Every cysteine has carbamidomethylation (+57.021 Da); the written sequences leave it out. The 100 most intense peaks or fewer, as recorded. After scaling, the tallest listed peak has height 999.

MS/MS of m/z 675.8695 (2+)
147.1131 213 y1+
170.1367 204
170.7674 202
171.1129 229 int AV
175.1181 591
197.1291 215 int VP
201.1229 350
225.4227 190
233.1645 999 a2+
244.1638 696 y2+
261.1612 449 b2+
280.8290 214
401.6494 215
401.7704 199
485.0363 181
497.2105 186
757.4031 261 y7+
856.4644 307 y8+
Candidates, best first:
  FLYAVVEADVPK - probable
Elemental formula: C65H99N13O18
Precursor mass error: +1.0 ppm
Intensity explained: 57%
Taxon: Mycobacterium tuberculosis
Precursor neutral mass: 1349.724 Da
Order not fixed by the main ion series: F1-L2, Y3-A4, V6-V10

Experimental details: Species: Mycobacterium tuberculosis. Sample conditions: material: cells; medium: Middlebrook 7H9 with OADC; extract: whole-cell lysate, in-gel trypsin digest. Digestion: trypsin. Acquisition instrument: Q Exactive.